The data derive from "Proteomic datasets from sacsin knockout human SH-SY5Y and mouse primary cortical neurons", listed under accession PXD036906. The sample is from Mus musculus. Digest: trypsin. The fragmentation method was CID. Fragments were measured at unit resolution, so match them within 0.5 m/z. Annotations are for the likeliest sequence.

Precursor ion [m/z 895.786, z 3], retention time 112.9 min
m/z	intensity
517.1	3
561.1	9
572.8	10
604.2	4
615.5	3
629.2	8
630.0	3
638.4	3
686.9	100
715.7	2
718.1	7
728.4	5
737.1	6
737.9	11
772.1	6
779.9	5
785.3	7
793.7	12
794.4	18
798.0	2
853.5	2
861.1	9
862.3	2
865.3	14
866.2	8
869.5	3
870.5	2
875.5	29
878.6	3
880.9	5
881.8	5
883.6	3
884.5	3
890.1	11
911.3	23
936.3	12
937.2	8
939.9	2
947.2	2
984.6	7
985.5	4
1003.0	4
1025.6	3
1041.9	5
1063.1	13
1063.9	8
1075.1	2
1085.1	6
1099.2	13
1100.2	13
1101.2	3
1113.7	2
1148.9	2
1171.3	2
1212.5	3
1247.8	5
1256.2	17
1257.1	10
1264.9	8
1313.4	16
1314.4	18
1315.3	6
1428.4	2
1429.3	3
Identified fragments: y5 517.1 | y6 +S 604.2 | y7 +N 718.1 | y8 +F 865.3 | y9 +A 936.3 | y11 +LY 1212.5 | y12 +T 1313.4 | y18^2+ 1063.1 | b3 +[TMT6plex]-DTD 561.1 | b7^2+ 572.8 | b8^2+ +I 629.2 | b9^2+ +D 686.9 | b10^2+ +T 737.9 | b11^2+ +L 794.4 | b12^2+ +Y 875.5 | b13^2+ +A 911.3 | b16^2+ +FNS 1085.1 | b17^2+ +G 1113.7 | b18^2+ +A 1148.9 | b20^2+ +VD 1256.2 | y8 isotope 866.2 | y9 isotope 937.2
Leading candidate: [TMT6plex]-DTDRQWLIDTLYAFNSGAVDR [0.99]
Modifications: a TMT 6/10/11-plex tag on the N-terminus | Chemical formula: C116[13C]4H182N31[15N]O38 | Share of listed intensity explained: 59% | Backbone bonds with an ion: 14 of 20 | Source protein: 26S proteasome non-ATPase regulatory subunit 13 (Psmd13, Q9WVJ2) | Residues: 227-247 | Measured neutral mass: 2684.336 Da | Residues whose order the peaks leave open: D1-D3, R4-L7, V19-D20